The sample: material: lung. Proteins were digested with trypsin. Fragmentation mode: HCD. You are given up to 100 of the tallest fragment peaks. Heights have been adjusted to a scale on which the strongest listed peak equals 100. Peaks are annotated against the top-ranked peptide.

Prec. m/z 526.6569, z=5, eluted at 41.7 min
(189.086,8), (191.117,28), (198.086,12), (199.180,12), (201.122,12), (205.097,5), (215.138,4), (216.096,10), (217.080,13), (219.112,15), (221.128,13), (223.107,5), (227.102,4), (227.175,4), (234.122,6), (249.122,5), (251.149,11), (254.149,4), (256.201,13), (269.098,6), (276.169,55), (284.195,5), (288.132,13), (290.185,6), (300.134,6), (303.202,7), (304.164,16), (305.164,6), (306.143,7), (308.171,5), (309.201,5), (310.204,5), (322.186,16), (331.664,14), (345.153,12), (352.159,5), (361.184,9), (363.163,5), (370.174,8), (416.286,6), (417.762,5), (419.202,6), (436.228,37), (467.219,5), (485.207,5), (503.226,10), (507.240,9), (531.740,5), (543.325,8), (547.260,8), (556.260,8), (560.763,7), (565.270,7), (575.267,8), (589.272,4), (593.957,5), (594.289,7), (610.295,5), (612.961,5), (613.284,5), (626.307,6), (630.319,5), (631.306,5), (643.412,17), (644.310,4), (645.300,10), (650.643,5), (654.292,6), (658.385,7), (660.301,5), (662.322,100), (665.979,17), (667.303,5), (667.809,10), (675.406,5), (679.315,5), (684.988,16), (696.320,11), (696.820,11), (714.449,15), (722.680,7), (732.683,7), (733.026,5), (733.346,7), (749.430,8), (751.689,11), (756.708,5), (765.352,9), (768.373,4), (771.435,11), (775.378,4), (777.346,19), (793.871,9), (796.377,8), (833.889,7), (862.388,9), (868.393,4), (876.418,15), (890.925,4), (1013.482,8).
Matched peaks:
mz,ion
198.086,b2-H2O
216.096,b2
288.132,internal FAS-H2O
306.143,internal FAS
322.186,y2
331.664,y5 2+
345.153,b3-H2O
352.159,internal HVD
363.163,b3
419.202,y3-NH3
436.228,y3
467.219,internal SELH
503.226,b5-H2O
507.240,y8 2+
547.260,y4-H2O
556.260,y13 3+
565.270,y4
593.957,y14 3+
594.289,y14 3+ M+1
644.310,y5-H2O
645.300,y5-NH3
662.322,y5
665.979,y16 3+
732.683,y18 3+
765.352,y12 2+
777.346,y6
833.889,y13 2+
876.418,y7
1013.482,y8
Sequences that fit:
1) [+57.0215]-GTFASLSELHC[+57.0215]DKLHVDPENFR, likely